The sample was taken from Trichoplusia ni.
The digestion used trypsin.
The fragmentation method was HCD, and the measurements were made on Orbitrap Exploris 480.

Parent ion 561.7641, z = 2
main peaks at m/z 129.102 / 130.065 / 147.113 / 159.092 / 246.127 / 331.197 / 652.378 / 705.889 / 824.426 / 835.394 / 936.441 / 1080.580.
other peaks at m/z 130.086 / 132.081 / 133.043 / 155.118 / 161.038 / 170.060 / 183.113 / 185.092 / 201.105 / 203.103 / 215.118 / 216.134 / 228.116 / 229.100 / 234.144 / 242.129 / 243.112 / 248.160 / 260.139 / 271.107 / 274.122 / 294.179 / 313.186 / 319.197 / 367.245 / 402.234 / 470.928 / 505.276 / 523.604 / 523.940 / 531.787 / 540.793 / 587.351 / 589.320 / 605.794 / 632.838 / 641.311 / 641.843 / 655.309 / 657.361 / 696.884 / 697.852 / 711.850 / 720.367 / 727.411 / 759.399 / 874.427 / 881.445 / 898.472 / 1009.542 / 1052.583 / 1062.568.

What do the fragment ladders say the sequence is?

Precursor m/z = 561.7641, charge = 2+, neutral mass = 1121.514 Da.

y series, C-terminal end first, starting from the mass of water plus a proton (19.018):
y1 147.113: +128.095 = K
y2 248.160: +101.047 = T
y3 319.197: +71.037 = A
y4 505.276: +186.079 = W
y6 720.367: +215.091 = tentatively N + T, or Q + S, order unknown
y7 835.394: +115.027 = D
y8 936.441: +101.047 = T
Remaining mass between the last y ion and MH+: 186.08 = W

What the steps support is WTD(215.091 Da)WATK; they leave the rest open.

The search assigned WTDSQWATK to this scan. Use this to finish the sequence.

SQ accounts for the 215.091 gap (calc. 215.091).
Its calculated mass is 1121.514 Da, and the precursor gives 1121.514.

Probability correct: 0.99
Assignments: 147.113 is y1 | 248.160 is y2 | 319.197 is y3 | 505.276 is y4 | 720.367 is y6 | 835.394 is y7 | 936.441 is y8 | 129.102 is y1-H2O | 130.086 is y1-NH3 | 260.139 is a2 | 159.092 is immonium W